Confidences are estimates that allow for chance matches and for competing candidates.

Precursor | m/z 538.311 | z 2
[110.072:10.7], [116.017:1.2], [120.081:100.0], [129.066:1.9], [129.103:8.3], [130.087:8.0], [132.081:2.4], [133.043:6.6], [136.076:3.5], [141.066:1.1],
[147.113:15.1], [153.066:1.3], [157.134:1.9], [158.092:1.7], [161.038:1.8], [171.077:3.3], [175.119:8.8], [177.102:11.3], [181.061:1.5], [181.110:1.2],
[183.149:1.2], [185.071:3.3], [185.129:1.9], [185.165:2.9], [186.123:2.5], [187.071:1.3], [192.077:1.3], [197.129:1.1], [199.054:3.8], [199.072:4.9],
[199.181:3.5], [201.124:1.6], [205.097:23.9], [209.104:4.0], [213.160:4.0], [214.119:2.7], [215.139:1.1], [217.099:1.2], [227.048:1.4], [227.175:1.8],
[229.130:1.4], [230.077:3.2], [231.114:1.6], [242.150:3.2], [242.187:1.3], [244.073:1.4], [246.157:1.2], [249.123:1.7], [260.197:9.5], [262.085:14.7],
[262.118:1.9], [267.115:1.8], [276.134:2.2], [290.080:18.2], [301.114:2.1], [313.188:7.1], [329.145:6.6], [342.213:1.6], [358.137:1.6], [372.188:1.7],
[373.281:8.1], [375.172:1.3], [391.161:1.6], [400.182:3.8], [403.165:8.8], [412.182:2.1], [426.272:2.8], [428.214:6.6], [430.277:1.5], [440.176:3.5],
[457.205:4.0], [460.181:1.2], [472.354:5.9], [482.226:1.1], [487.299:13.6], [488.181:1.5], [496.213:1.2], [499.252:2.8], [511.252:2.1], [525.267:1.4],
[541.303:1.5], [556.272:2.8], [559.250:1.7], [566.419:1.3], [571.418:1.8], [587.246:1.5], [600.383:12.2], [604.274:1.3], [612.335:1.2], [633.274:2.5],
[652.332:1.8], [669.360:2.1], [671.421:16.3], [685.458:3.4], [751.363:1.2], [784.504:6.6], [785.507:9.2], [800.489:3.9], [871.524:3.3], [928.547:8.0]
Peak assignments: 120.081 is immonium F | 129.066 is internal-GA | 129.103 is y1-H2O | 130.087 is y1-NH3 | 147.113 is y1 | 177.102 is a2 | 185.165 is internal-VI-CO | 186.123 is internal-NV-CO | 187.071 is internal-AD | 199.181 is internal-II-CO | 205.097 is b2 | 213.160 is internal-VI | 214.119 is internal-NV | 227.175 is internal-II | 230.077 is internal-DN | 242.187 is y2-H2O | 260.197 is y2 | 276.134 is b3 | 301.114 is internal-ADN | 313.188 is internal-NVV | 329.145 is internal-DNV | 358.137 is internal-GADN | 373.281 is y3 | 391.161 is b4 | 400.182 is internal-ADNV | 426.272 is internal-NVVI | 428.214 is internal-DNVV | 472.354 is y4 | 488.181 is b5-NH3 | 571.418 is y5 | 587.246 is b6-NH3 | 604.274 is b6 | 685.458 is y6 | 800.489 is y7 | 871.524 is y8 | 928.547 is y9
Sequence: FGADNVVIIK
Certainty: firm, 99%
Other possibilities: none in contention
PTMs: none
Molecular formula: C50H82N12O14
Calculated mass: 1074.6073 Da
Share of listed intensity explained: 54%
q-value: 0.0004
Stretches of unproven order: none

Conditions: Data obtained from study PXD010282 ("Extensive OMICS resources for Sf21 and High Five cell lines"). The study covers Spodoptera frugiperda and Trichoplusia ni. Sample conditions: strain: Sf21; material: cells; extract: tryptic peptides, high pH reversed-phase prefractionated; method: MaxQuant Andromeda peak list, HCD FTMS. Protein cleavage by trypsin. Note that fragments of known charge are reported as if singly charged.